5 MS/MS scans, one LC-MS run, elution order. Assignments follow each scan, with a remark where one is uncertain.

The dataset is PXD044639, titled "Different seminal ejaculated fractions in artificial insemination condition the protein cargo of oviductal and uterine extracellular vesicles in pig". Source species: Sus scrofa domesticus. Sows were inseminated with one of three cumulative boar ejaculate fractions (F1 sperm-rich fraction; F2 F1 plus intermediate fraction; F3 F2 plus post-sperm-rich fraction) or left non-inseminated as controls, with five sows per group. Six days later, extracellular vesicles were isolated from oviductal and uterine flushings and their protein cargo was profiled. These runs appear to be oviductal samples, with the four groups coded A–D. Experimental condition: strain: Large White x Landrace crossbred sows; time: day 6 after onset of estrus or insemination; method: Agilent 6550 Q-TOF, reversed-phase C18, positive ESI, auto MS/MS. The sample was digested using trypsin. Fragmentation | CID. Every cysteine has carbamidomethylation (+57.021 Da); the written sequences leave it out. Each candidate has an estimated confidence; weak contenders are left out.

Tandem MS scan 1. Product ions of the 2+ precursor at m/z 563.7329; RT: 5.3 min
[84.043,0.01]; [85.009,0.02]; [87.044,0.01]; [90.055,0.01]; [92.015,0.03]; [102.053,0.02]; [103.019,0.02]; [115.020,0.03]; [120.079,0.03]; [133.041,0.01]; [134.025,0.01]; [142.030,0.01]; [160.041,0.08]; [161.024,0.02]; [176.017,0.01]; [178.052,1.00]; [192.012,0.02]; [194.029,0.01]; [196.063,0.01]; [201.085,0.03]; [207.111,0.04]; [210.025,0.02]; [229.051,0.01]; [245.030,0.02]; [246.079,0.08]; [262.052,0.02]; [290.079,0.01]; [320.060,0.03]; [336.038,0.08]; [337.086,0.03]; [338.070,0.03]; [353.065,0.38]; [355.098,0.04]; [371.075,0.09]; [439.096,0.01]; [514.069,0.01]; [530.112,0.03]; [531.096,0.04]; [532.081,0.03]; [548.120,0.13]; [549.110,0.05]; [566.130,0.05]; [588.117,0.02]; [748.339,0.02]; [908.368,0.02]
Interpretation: SFNRNECEA 0.90
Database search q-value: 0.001
Neutral mass: 1125.451 Da
Annotation:
[84.043,0.01] (?); [85.009,0.02] (?); [87.044,0.01] (?); [90.055,0.01] (y1); [92.015,0.03] (?); [102.053,0.02] (?); [103.019,0.02] (?); [115.020,0.03] (?); [120.079,0.03] (imm. F); [133.041,0.01] (imm. C(cam)); [134.025,0.01] (?); [142.030,0.01] (?); [160.041,0.08] (?); [161.024,0.02] (?); [176.017,0.01] (?); [178.052,1.00] (?); [192.012,0.02] (?); [194.029,0.01] (?); [196.063,0.01] (?); [201.085,0.03] (y2-H2O); [207.111,0.04] (a2); [210.025,0.02] (?); [229.051,0.01] (?); [245.030,0.02] (?); [246.079,0.08] (?); [262.052,0.02] (?); [290.079,0.01] (?); [320.060,0.03] (?); [336.038,0.08] (?); [337.086,0.03] (?); [338.070,0.03] (?); [353.065,0.38] (?); [355.098,0.04] (?); [371.075,0.09] (?); [439.096,0.01] (?); [514.069,0.01] (?); [530.112,0.03] (?); [531.096,0.04] (?); [532.081,0.03] (?); [548.120,0.13] (?); [549.110,0.05] (?); [566.130,0.05] (?); [588.117,0.02] (?); [748.339,0.02] (b6); [908.368,0.02] (b7)

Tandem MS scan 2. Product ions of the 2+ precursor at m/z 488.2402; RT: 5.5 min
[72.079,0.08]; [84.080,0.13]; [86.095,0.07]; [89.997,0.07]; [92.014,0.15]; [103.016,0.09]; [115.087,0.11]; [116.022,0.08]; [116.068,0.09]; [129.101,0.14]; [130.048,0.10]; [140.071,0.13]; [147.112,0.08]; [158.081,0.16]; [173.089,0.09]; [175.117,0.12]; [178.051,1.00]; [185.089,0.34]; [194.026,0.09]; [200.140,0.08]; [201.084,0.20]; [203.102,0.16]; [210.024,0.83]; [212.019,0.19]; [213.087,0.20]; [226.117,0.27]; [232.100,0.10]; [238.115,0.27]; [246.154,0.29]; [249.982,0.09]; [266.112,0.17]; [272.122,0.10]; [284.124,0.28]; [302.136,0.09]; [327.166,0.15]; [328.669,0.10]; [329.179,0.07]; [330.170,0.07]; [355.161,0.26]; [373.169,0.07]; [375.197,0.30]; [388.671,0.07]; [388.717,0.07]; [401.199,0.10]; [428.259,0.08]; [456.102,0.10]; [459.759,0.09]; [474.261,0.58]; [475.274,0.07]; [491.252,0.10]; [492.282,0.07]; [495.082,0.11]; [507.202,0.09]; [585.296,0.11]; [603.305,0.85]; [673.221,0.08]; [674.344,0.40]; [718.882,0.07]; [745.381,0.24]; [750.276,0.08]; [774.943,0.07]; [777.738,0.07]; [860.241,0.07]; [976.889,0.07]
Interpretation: ETAAEVEAR 0.99
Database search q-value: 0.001
Neutral mass: 974.466 Da
Annotation:
[72.079,0.08] (imm. V); [84.080,0.13] (?); [86.095,0.07] (?); [89.997,0.07] (?); [92.014,0.15] (?); [103.016,0.09] (?); [115.087,0.11] (?); [116.022,0.08] (?); [116.068,0.09] (?); [129.101,0.14] (?); [130.048,0.10] (?); [140.071,0.13] (?); [147.112,0.08] (?); [158.081,0.16] (?); [173.089,0.09] (?); [175.117,0.12] (y1); [178.051,1.00] (?); [185.089,0.34] (?); [194.026,0.09] (?); [200.140,0.08] (?); [201.084,0.20] (?); [203.102,0.16] (a2); [210.024,0.83] (?); [212.019,0.19] (?); [213.087,0.20] (b2-H2O); [226.117,0.27] (?); [232.100,0.10] (?); [238.115,0.27] (?); [246.154,0.29] (y2); [249.982,0.09] (?); [266.112,0.17] (?); [272.122,0.10] (int AAE); [284.124,0.28] (b3-H2O); [302.136,0.09] (b3); [327.166,0.15] (?); [328.669,0.10] (y6-H2O(2+)); [329.179,0.07] (?); [330.170,0.07] (?); [355.161,0.26] (b4-H2O); [373.169,0.07] (b4); [375.197,0.30] (y3); [388.671,0.07] (?); [388.717,0.07] (?); [401.199,0.10] (?); [428.259,0.08] (?); [456.102,0.10] (?); [459.759,0.09] (?); [474.261,0.58] (y4); [475.274,0.07] (?); [491.252,0.10] (?); [492.282,0.07] (?); [495.082,0.11] (?); [507.202,0.09] (?); [585.296,0.11] (y5-H2O); [603.305,0.85] (y5); [673.221,0.08] (?); [674.344,0.40] (y6); [718.882,0.07] (?); [745.381,0.24] (y7); [750.276,0.08] (?); [774.943,0.07] (?); [777.738,0.07] (?); [860.241,0.07] (?); [976.889,0.07] (?)

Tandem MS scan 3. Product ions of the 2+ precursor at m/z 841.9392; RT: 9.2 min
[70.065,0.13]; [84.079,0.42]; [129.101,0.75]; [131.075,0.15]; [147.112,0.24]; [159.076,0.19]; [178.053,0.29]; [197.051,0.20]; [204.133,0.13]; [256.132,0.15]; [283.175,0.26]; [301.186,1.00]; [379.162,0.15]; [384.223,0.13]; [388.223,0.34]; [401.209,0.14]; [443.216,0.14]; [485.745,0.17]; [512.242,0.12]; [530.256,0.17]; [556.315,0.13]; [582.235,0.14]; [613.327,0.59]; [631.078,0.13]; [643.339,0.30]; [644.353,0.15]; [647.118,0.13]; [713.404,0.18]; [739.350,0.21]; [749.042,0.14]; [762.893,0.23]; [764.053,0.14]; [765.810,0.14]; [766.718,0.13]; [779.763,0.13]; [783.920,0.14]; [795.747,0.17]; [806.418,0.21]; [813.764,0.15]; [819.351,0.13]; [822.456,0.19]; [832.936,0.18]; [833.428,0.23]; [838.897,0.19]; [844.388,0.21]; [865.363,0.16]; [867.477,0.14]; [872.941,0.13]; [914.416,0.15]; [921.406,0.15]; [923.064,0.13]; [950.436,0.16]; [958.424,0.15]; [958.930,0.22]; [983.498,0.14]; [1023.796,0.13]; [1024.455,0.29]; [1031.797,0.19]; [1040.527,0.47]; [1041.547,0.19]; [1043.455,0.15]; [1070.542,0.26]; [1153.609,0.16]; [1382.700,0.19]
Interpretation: ASKNELGAEAVGPASPGK 0.99
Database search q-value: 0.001
Neutral mass: 1681.864 Da
Annotation:
[70.065,0.13] (imm. P); [84.079,0.42] (imm. K-NH3); [129.101,0.75] (y1-H2O); [131.075,0.15] (?); [147.112,0.24] (y1); [159.076,0.19] (b2); [178.053,0.29] (?); [197.051,0.20] (?); [204.133,0.13] (y2); [256.132,0.15] (?); [283.175,0.26] (y3-H2O); [301.186,1.00] (y3); [379.162,0.15] (?); [384.223,0.13] (?); [388.223,0.34] (y4); [401.209,0.14] (b4); [443.216,0.14] (?); [485.745,0.17] (?); [512.242,0.12] (b5-H2O); [530.256,0.17] (b5); [556.315,0.13] (y6); [582.235,0.14] (?); [613.327,0.59] (y7); [631.078,0.13] (?); [643.339,0.30] (b6); [644.353,0.15] (?); [647.118,0.13] (?); [713.404,0.18] (?); [739.350,0.21] (?); [749.042,0.14] (?); [762.893,0.23] (y16(2+)); [764.053,0.14] (?); [765.810,0.14] (?); [766.718,0.13] (?); [779.763,0.13] (?); [783.920,0.14] (?); [795.747,0.17] (?); [806.418,0.21] (y17(2+)); [813.764,0.15] (?); [819.351,0.13] (?); [822.456,0.19] (?); [832.936,0.18] (precursor-H2O(2+)); [833.428,0.23] (precursor-NH3(2+)); [838.897,0.19] (?); [844.388,0.21] (?); [865.363,0.16] (?); [867.477,0.14] (?); [872.941,0.13] (?); [914.416,0.15] (?); [921.406,0.15] (?); [923.064,0.13] (?); [950.436,0.16] (?); [958.424,0.15] (?); [958.930,0.22] (?); [983.498,0.14] (y11); [1023.796,0.13] (?); [1024.455,0.29] (?); [1031.797,0.19] (?); [1040.527,0.47] (y12); [1041.547,0.19] (?); [1043.455,0.15] (?); [1070.542,0.26] (b11); [1153.609,0.16] (y13); [1382.700,0.19] (b15)

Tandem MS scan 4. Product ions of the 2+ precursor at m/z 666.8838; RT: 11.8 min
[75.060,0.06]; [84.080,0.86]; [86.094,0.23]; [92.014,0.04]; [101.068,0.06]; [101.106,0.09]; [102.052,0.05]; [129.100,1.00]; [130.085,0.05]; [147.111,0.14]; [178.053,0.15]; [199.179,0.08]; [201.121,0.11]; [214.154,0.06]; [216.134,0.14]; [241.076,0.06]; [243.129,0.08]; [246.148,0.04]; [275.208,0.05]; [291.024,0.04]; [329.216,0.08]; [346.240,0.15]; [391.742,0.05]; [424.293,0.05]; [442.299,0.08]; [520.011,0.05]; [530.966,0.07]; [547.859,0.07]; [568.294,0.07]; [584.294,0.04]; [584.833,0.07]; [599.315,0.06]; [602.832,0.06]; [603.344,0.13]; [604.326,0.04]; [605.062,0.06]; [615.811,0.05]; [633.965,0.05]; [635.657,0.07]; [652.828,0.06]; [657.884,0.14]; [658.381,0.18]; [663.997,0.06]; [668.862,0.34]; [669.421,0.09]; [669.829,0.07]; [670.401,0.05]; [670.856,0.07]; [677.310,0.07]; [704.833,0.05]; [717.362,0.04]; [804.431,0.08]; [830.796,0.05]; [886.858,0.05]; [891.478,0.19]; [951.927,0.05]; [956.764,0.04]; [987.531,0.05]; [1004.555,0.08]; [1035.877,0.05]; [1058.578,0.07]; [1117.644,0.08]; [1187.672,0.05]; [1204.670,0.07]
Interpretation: KSLLSSLEEAKK 0.99
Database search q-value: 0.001
Neutral mass: 1331.753 Da
Annotation:
[75.060,0.06] (?); [84.080,0.86] (imm. K-NH3); [86.094,0.23] (imm. L/I); [92.014,0.04] (?); [101.068,0.06] (?); [101.106,0.09] (a1); [102.052,0.05] (?); [129.100,1.00] (y1-H2O); [130.085,0.05] (y1-NH3); [147.111,0.14] (y1); [178.053,0.15] (?); [199.179,0.08] (?); [201.121,0.11] (?); [214.154,0.06] (?); [216.134,0.14] (b2); [241.076,0.06] (?); [243.129,0.08] (?); [246.148,0.04] (?); [275.208,0.05] (y2); [291.024,0.04] (?); [329.216,0.08] (b3); [346.240,0.15] (y3); [391.742,0.05] (?); [424.293,0.05] (b4-H2O); [442.299,0.08] (b4); [520.011,0.05] (?); [530.966,0.07] (?); [547.859,0.07] (?); [568.294,0.07] (?); [584.294,0.04] (?); [584.833,0.07] (b11-H2O(2+)); [599.315,0.06] (?); [602.832,0.06] (y11(2+)); [603.344,0.13] (?); [604.326,0.04] (y5); [605.062,0.06] (?); [615.811,0.05] (?); [633.965,0.05] (?); [635.657,0.07] (?); [652.828,0.06] (?); [657.884,0.14] (precursor-H2O(2+)); [658.381,0.18] (precursor-NH3(2+)); [663.997,0.06] (?); [668.862,0.34] (?); [669.421,0.09] (?); [669.829,0.07] (?); [670.401,0.05] (?); [670.856,0.07] (?); [677.310,0.07] (?); [704.833,0.05] (?); [717.362,0.04] (?); [804.431,0.08] (y7); [830.796,0.05] (?); [886.858,0.05] (?); [891.478,0.19] (y8); [951.927,0.05] (?); [956.764,0.04] (?); [987.531,0.05] (b9); [1004.555,0.08] (y9); [1035.877,0.05] (?); [1058.578,0.07] (b10); [1117.644,0.08] (y10); [1187.672,0.05] (y11-NH3); [1204.670,0.07] (y11)

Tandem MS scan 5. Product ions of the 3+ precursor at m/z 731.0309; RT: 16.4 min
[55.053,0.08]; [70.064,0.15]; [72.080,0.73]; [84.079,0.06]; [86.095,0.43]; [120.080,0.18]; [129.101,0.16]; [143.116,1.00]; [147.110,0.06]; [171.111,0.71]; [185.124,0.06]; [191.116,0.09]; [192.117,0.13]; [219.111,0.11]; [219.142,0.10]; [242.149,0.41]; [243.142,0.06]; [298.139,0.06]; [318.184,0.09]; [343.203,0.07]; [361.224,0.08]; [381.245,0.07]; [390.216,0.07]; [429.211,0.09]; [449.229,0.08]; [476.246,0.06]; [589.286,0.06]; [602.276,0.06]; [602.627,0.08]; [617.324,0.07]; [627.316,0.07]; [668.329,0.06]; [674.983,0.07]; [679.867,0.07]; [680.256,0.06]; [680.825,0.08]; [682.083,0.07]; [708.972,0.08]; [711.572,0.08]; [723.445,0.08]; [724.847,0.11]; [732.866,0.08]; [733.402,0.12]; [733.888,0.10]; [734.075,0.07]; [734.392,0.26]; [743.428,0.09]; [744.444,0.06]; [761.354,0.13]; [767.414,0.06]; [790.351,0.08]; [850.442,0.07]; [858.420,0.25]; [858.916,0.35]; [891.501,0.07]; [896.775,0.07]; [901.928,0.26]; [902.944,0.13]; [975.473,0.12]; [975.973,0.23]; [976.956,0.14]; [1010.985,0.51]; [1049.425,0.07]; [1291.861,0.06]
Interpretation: AVAFSPVTELKEDTDFEHR 0.60
Neutral mass: 2190.071 Da
Annotation:
[55.053,0.08] (?); [70.064,0.15] (imm. P); [72.080,0.73] (imm. V); [84.079,0.06] (?); [86.095,0.43] (imm. L/I); [120.080,0.18] (imm. F); [129.101,0.16] (?); [143.116,1.00] (a2); [147.110,0.06] (?); [171.111,0.71] (b2); [185.124,0.06] (?); [191.116,0.09] (int AF-CO); [192.117,0.13] (?); [219.111,0.11] (int AF); [219.142,0.10] (?); [242.149,0.41] (b3); [243.142,0.06] (?); [298.139,0.06] (?); [318.184,0.09] (?); [343.203,0.07] (?); [361.224,0.08] (?); [381.245,0.07] (?); [390.216,0.07] (?); [429.211,0.09] (?); [449.229,0.08] (?); [476.246,0.06] (b5); [589.286,0.06] (?); [602.276,0.06] (?); [602.627,0.08] (?); [617.324,0.07] (?); [627.316,0.07] (?); [668.329,0.06] (?); [674.983,0.07] (?); [679.867,0.07] (?); [680.256,0.06] (?); [680.825,0.08] (?); [682.083,0.07] (?); [708.972,0.08] (?); [711.572,0.08] (?); [723.445,0.08] (?); [724.847,0.11] (?); [732.866,0.08] (?); [733.402,0.12] (?); [733.888,0.10] (?); [734.075,0.07] (?); [734.392,0.26] (?); [743.428,0.09] (?); [744.444,0.06] (?); [761.354,0.13] (?); [767.414,0.06] (?); [790.351,0.08] (?); [850.442,0.07] (?); [858.420,0.25] (y14(2+)); [858.916,0.35] (y14(2+)+i); [891.501,0.07] (?); [896.775,0.07] (?); [901.928,0.26] (y15(2+)); [902.944,0.13] (?); [975.473,0.12] (y16(2+)); [975.973,0.23] (y16(2+)+i); [976.956,0.14] (?); [1010.985,0.51] (y17(2+)); [1049.425,0.07] (?); [1291.861,0.06] (?)